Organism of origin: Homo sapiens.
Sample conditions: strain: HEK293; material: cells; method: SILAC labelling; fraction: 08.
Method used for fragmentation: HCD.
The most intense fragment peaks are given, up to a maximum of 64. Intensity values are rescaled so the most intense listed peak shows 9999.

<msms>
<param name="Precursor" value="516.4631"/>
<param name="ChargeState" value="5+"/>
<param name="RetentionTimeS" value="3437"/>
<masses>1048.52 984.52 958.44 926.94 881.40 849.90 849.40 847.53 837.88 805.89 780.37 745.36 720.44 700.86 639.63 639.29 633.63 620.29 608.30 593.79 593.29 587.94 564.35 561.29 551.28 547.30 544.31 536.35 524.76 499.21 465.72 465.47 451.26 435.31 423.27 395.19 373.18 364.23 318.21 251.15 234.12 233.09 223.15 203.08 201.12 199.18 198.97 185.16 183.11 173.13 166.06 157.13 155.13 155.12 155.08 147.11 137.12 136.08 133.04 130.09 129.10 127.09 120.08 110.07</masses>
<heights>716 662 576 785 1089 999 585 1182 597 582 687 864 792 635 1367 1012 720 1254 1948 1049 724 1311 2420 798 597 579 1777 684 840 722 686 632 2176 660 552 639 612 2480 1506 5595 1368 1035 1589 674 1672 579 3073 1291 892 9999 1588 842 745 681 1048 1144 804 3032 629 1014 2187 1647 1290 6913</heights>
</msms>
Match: SLIHLVGPSDC[+57.0215]TLHGFVHGGVTM[+15.9949]K
Certainty: 99%
Modifications: carbamidomethylation on C11 and oxidation on M23
Chemical formula: C113H180N32O33S2
Calculated mass: 2577.2832 Da
Precursor error: -1.6 ppm
Species: Homo sapiens
Explained peaks:
- imm(H), 110.07
- imm(F), 120.08
- internal GP-CO, 127.09
- y1-H2O, 129.10
- y1-NH3, 130.09
- imm(C(cam)), 133.04
- y1, 147.11
- internal GP, 155.08
- a2, 173.13
- b2-H2O, 183.11
- b2, 201.12
- internal IH-CO, 223.15
- internal IH, 251.15
- internal LIH, 364.23
- y7++, 373.18
- y3, 395.19
- a4, 423.27
- b4, 451.26
- y10++, 524.76
- a5, 536.35
- y6-CH4SO, 544.31
- y5, 551.28
- y11-CH4SO++, 561.29
- b5, 564.35
- y16+++, 587.94
- y11++, 593.29
- y11++ isotope, 593.79
- y6, 608.30
- y17+++, 620.29
- y18+++, 639.29
- y18+++ isotope, 639.63
- b7, 720.44
- y7, 745.36
- y14++, 780.37
- y15-CH4SO++, 805.89
- y15++, 837.88
- y16-CH4SO++, 849.40
- y16-CH4SO++ isotope, 849.90
- y16++, 881.40
- y18++, 958.44
- y10-CH4SO, 984.52
- y10, 1048.52